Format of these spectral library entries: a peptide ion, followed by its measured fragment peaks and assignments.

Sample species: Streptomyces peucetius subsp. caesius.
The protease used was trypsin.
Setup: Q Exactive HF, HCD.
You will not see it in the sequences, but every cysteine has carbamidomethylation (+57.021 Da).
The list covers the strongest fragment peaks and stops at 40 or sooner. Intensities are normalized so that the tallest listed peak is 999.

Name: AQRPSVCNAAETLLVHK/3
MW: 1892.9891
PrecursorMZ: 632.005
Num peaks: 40
133.043 235 immonium C(cam)
156.076 220
175.119 303
183.113 255
197.129 844
209.138 214
215.139 968
224.831 391
225.123 349
229.095 234
229.118 984
237.134 309
266.161 515 y2-18
275.080 282
284.170 830 y2
300.157 909
301.502 302
306.184 312
354.165 249
356.202 238 b3
492.738 343 b9^2+
496.323 368 y4
536.271 976
611.363 366 a6
639.357 638 b6
651.292 237
691.370 999
710.453 312 y6
740.903 891
780.345 389
797.435 249
832.957 468
839.494 386 y7
890.964 221
893.422 268
910.541 379 y8
911.532 361
913.421 392 b8
956.486 305
1022.458 225
Match confidence: high, 99%